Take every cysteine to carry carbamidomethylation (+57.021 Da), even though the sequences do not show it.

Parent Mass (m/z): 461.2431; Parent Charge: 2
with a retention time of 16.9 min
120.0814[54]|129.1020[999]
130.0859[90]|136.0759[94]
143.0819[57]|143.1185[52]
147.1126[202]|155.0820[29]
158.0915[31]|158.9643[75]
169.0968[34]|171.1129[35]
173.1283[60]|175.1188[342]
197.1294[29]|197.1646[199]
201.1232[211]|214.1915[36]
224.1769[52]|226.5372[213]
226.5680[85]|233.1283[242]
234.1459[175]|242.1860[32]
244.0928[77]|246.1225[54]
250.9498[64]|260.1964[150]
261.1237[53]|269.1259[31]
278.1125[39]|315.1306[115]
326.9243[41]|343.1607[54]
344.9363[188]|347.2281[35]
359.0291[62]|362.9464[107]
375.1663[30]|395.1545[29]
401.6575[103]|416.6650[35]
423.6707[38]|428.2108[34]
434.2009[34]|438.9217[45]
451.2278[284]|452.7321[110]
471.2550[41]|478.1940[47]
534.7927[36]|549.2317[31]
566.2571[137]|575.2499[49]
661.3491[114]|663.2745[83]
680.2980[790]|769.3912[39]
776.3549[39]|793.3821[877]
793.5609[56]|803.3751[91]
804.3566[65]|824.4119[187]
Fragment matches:
- imm. F, 120.0814
- y_1-NH3, 158.0915
- y_1, 175.1188
- a_2, 214.1915
- b_2-H2O, 224.1769
- b_2, 242.1860
- int. LND, 343.1607
- y_3-NH3, 434.2009
- y_3, 451.2278
- precursor-NH3++, 452.7321
- b_4, 471.2550
- y_4-NH3, 549.2317
- y_4, 566.2571
- y_5-NH3, 663.2745
- y_5, 680.2980
- y_6-NH3, 776.3549
- y_6, 793.3821
Rank 1: KLNDFER
Est. probability: 99%
Formula: C40H64N12O13; Calculated mass: 920.4716 Da; Precursor mass error: +0.1 ppm; Intensity explained: 38%; Backbone bonds with an ion: 5 of 6; Residues whose order the peaks leave open: F5-E6

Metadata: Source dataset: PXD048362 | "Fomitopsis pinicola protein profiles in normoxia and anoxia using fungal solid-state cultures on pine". Organism(s): Fomitopsis pinicola. Cleaved with trypsin. Spectra from Orbitrap Exploris 480.